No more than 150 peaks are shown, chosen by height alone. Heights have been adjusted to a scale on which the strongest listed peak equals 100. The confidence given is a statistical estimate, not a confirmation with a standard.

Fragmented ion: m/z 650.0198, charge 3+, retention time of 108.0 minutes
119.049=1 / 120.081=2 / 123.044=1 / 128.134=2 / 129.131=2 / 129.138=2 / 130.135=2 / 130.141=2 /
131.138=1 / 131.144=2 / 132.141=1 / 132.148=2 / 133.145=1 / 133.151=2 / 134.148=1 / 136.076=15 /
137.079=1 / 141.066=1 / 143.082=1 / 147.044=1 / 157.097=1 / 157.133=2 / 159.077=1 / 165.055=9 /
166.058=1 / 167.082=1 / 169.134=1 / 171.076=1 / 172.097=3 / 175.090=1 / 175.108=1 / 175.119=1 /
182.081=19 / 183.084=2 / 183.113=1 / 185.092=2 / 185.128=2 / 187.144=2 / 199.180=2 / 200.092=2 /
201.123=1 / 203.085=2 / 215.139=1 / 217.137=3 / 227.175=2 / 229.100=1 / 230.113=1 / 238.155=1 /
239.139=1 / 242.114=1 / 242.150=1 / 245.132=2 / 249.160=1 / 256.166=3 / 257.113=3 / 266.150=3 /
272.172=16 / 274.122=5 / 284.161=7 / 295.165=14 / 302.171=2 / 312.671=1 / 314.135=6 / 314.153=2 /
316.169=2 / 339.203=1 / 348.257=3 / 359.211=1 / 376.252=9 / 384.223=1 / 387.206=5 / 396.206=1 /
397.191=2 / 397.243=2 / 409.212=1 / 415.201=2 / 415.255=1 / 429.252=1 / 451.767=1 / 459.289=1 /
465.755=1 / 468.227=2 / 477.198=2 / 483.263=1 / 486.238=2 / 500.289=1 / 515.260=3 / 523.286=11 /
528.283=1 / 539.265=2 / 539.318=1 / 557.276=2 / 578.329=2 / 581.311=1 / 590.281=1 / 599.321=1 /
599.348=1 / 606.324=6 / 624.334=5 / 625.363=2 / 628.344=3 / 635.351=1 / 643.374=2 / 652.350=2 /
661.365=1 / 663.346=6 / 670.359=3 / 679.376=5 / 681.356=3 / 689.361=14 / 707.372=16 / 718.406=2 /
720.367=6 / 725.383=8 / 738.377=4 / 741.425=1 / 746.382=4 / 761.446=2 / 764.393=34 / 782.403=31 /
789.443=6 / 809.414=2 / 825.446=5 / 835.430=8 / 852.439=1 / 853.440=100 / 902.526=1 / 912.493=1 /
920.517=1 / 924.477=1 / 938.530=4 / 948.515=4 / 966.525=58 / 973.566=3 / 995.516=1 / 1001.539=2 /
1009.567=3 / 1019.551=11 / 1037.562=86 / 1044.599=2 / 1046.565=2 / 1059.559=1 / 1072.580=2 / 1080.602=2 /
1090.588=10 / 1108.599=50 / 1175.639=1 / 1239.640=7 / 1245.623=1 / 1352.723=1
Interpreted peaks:
- y1+, 182.081
- y2+, 295.165
- b1+, 376.252
- b2+, 523.286
- b3+, 624.334
- b4+, 725.383
- b5+, 782.403
- b6+, 853.440
- b7+, 966.525
- b8+, 1037.562
- b9+, 1108.599
- b10+, 1239.640
- b11+, 1352.723
- b2-CH4SO+, 459.289
- b3-H2O+, 606.324
- b4-H2O+, 707.372
- b5-CH4SO+, 718.406
- b5-H2O+, 764.393
- b6-CH4SO+, 789.443
- b6-H2O+, 835.430
- b7-CH4SO+, 902.526
- b7-H2O+, 948.515
- b8-CH4SO+, 973.566
- b8-H2O+, 1019.551
- b9-CH4SO+, 1044.599
- b9-H2O+, 1090.588
- b10-CH4SO+, 1175.639
- a1+, 348.257
- a6+, 825.446
- a7+, 938.530
- a8+, 1009.567
- a9+, 1080.602
- int TG-H2O, 141.066
- int AA, 143.082
- int AI-CO, 157.133
- int TG, 159.077
- int AM-CO, 175.090
- int LS-H2O, 183.113
- int AI, 185.128
- int TI-CO, 187.144
- int IL-CO, 199.180
- int LS, 201.123
- int AM, 203.085
- int TI, 215.139
- int ML-CO, 217.137
- int IL, 227.175
- int TGA, 230.113
- int GAI, 242.150
- int ML, 245.132
- int AIA, 256.166
- int AAM, 274.122
- int LST-H2O, 284.161
- int LST, 302.171
- int AML, 316.169
- int IAAM, 387.206
- int LSTI, 415.255
- Imm-Y, 136.076
- tag reporter, 128.134
- tag reporter, 129.131
- tag reporter, 129.138
- tag reporter, 130.135
- tag reporter, 130.141
- tag reporter, 131.138
- tag reporter, 131.144
- tag reporter, 132.141
- tag reporter, 132.148
- tag reporter, 133.145
- tag reporter, 133.151
- tag reporter, 134.148
- Imm-Y 13C, 137.079
- y1+ 13C, 183.084
Best candidate: [TMTpro]-AM[Oxidation]TTGAIAAMLSTILY
Confidence in the match: 0.99
Modifications: a TMTpro tag on the N-terminus and oxidation on M2 | Calculated mass: 1947.0382 Da | Backbone bonds with an ion: 13 of 15 | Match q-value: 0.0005 | Organism: Rattus norvegicus | Neutral mass: 1947.038 Da | Specificity: one end was not made by the enzyme | Residues whose order the peaks leave open: S12-I14

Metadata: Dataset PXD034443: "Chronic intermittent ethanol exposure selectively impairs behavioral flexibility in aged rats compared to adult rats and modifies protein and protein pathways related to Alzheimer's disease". Taxonomy: Rattus norvegicus. Sample details: material: hippocampus; time: aged (70 weeks old at start); tmt mix: ethanol gavage and water gavage rats; fraction: 1. Proteolytic enzyme: trypsin. The peptides were measured on Q Exactive HF.